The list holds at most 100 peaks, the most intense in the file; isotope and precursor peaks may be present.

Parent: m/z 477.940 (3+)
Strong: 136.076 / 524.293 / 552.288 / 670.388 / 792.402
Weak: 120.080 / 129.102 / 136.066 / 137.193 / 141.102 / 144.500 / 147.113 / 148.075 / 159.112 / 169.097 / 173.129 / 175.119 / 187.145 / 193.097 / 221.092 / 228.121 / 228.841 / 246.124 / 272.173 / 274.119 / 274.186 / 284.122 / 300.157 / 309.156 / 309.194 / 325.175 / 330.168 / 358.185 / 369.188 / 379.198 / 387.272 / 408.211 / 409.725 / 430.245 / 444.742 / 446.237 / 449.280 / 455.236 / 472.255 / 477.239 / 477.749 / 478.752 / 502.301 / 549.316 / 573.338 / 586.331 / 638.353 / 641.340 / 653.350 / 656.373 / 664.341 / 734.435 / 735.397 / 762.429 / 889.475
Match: NSRPPPLPADLVR [99%]
Modifications: none
Formula: C63H106N20O18
Theoretical neutral mass: 1430.7994 Da
Bond coverage: 10 of 12
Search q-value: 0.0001
Protein: DDB1- and CUL4-associated factor 10 isoform X1 (LOC113505022, A0A7E5WRD4)
Location: 456-468
Protein's organism: Trichoplusia ni
Measured neutral mass: 1430.798 Da
Ions assigned:
141.102,PA-CO internal
169.097,PA internal
175.119,y1
228.121,b4++
274.186,y2
284.122,PAD internal
300.157,ADL internal
325.175,b6++
358.185,b3
387.272,y3
430.245,b8++
455.236,b4
502.301,y4
524.293,a5
552.288,b5
573.338,y5
653.350,y6-NH3
670.388,y6
734.435,a7
762.429,b7

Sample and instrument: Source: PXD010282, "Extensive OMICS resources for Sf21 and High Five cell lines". Organisms in this study: Spodoptera frugiperda and Trichoplusia ni. Conditions of this sample: strain: High Five; material: cells; extract: tryptic peptides, high pH reversed-phase prefractionated; method: MaxQuant Andromeda peak list, HCD FTMS. Digested with trypsin. Where isotope peaks gave a fragment's charge, it was converted to its singly charged m/z.